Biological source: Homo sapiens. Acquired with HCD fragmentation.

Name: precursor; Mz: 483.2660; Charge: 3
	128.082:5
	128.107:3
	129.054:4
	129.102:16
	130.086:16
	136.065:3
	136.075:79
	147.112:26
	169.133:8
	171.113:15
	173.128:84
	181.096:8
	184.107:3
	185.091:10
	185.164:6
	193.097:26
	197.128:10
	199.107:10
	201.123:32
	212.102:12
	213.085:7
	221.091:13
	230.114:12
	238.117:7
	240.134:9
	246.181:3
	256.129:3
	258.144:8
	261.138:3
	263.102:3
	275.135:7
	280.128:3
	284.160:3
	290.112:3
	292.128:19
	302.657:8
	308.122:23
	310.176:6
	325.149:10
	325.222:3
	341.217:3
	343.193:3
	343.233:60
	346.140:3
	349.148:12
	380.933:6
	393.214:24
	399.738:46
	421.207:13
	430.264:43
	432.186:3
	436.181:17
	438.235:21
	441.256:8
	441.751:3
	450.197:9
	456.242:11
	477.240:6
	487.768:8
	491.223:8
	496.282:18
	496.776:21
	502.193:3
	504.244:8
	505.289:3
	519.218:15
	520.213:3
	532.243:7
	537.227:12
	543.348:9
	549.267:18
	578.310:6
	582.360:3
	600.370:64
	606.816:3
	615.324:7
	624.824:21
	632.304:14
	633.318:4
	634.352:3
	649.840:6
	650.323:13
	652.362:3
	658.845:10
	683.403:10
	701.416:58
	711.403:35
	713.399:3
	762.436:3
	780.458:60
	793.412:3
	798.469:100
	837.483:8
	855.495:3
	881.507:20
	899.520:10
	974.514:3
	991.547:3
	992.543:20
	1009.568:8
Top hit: ISGYQTPTGLSPVK (0.99)
PTMs: none
Error: +3.0 ppm
Explained intensity: 76%
Source protein: Prostaglandin reductase 3 (PTGR3, Q8N4Q0)
Protein's organism: Homo sapiens
Precursor neutral mass: 1446.776 Da
Order not shown by the fragments: I1-S2
Matched peaks: 129.102 y1-H2O, 130.086 y1-NH3, 136.075 Y immonium, 147.112 y1, 169.133 int PV-CO, 171.113 int GL, 173.128 a2, 181.096 int TP-H2O, 185.091 int SP, 193.097 int GY-CO, 197.128 int PV, 199.107 int TP, 201.123 b2, 212.102 int QT-H2O, 221.091 int GY, 230.114 int QT, 238.117 int PTG-H2O, 240.134 b3-H2O, 246.181 y2, 256.129 int PTG, 258.144 b3, 284.160 int SPV, 290.112 int SGY-H2O, 292.128 int YQ, 308.122 int SGY, 325.222 y3-H2O, 343.233 y3, 349.148 int GYQ, 393.214 a4, 399.738 y8(2+), 421.207 b4, 430.264 y4, 436.181 int SGYQ, 441.256 y9-H2O(2+), 441.751 y9-NH3(2+), 450.197 int GYQT, 456.242 int PTGLS, 505.289 y10-H2O(2+), 532.243 b5-NH3, 543.348 y5, 549.267 b5, 582.360 y6-H2O, 600.370 y6, 615.324 y12-H2O(2+), 632.304 b6-H2O, 658.845 y13-H2O(2+), 683.403 y7-H2O, 701.416 y7, 780.458 y8-H2O, 798.469 y8, 881.507 y9-H2O, 899.520 y9, 1009.568 y10-H2O